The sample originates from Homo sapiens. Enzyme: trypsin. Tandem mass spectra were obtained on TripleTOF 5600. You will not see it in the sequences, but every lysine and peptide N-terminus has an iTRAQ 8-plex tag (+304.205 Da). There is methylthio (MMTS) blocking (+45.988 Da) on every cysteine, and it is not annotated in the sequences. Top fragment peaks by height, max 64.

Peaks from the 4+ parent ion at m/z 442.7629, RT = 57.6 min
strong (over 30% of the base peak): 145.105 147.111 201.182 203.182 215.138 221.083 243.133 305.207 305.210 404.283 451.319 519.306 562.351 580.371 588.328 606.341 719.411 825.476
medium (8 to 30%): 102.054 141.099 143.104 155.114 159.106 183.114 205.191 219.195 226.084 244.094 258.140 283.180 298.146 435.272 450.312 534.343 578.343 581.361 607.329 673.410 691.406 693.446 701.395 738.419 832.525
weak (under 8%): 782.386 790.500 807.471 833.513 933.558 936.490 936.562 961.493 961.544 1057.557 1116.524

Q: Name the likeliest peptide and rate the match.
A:
1. VDSLLENLEK	0.99

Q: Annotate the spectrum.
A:
  102.054 imm(E)
  404.283 b1
  451.319 y1
  519.306 b2
  562.351 y2-H2O
  578.343 a3
  580.371 y2
  588.328 b3-H2O
  606.341 b3
  693.446 y3
  719.411 b4
  933.558 a6
  961.544 b6

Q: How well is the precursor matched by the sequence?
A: The m/z should be 442.7633 in theory, so the error is -0.8 ppm.

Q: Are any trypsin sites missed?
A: None present.

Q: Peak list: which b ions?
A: b1, b2, b3, b4 and b6.